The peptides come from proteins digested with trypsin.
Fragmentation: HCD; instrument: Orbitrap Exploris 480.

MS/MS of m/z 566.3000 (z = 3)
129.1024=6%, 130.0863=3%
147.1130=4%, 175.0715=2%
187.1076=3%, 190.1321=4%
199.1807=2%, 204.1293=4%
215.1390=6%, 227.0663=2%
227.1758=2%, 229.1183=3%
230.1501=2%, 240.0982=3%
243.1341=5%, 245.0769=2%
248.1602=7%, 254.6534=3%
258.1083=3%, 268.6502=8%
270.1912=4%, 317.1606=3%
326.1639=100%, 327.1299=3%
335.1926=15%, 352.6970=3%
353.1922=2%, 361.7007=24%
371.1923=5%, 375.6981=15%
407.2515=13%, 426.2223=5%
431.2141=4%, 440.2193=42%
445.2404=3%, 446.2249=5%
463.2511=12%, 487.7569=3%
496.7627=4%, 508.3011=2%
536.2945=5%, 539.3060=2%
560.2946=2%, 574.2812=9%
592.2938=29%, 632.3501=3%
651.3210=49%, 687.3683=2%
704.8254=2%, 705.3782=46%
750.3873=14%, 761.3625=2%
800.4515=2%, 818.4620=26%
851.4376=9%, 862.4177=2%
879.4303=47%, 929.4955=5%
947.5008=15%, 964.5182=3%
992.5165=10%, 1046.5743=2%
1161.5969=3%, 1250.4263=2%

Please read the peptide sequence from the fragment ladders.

Precursor (3+) at m/z 566.3000: neutral mass 1695.878 Da.

y ladder (C-terminus first), start = water + proton (19.018):
y1 147.1130: +128.0952 = K
y2 248.1602: +101.0472 = T
y3 335.1926: +87.0324 = S
y4 463.2511: +128.0585 = Q
y5 592.2938: +129.0427 = E
y6 705.3782: +113.0844 = L/I
y7 818.4620: +113.0838 = L/I
y8 947.5008: +129.0388 = E
y9 1046.5743: +99.0735 = V
y10 1161.5969: +115.0226 = D
The whole peptide (MH+) lies 535.29 above the last y ion, matching residues not identified by this step

The b series is read from the N-terminus and starts from a proton (1.007):
b2 270.1912: +269.1839 = a gap (could be L/I + R, in either order)
b3 407.2515: +137.0603 = H
b4 536.2945: +129.0430 = E
b5 651.3210: +115.0265 = D
b6 750.3873: +99.0663 = V
b7 879.4303: +129.0430 = E
b8 992.5165: +113.0862 = L/I

The steps fix <269.1839>HEDVELLEQSTK, where a mass stands for residues that they leave open. Any L could be I.

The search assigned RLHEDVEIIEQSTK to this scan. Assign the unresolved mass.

RL weighs 269.185, for the gap of 269.1839.
Calculated mass 1695.879 Da; observed 1695.878 Da.

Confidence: almost certain, 99%
Peak assignments: y1 at 147.1130; y2 at 248.1602; y3 at 335.1926; y4 at 463.2511; y5 at 592.2938; y6 at 705.3782; y6 2+ at 353.1922; y7 at 818.4620; y8 at 947.5008; y9 at 1046.5743; y10 at 1161.5969; b2 at 270.1912; b3 at 407.2515; b3 2+ at 204.1293; b4 at 536.2945; b4 2+ at 268.6502; b5 at 651.3210; b5 2+ at 326.1639; b6 at 750.3873; b6 2+ at 375.6981; b7 at 879.4303; b7 2+ at 440.2193; b8 at 992.5165; b8 2+ at 496.7627; y1-H2O at 129.1024; y1-NH3 at 130.0863; y2-H2O at 230.1501; y4-H2O at 445.2404; y4-NH3 at 446.2249; y5-H2O at 574.2812; y6-H2O at 687.3683; y7-H2O at 800.4515; y8-H2O at 929.4955; b5-H2O 2+ at 317.1606; b7-H2O 2+ at 431.2141; b8-H2O 2+ at 487.7569; a4 at 508.3011; a7 at 851.4376; a8 at 964.5182; precursor-H2O 3+ at 560.2946; II-CO internal at 199.1807; EI-CO internal at 215.1390; ED-H2O internal at 227.0663; II internal at 227.1758; VE internal at 229.1183; EQ-H2O internal at 240.0982; EI internal at 243.1341; ED internal at 245.0769; EQ internal at 258.1083; IEQ internal at 371.1923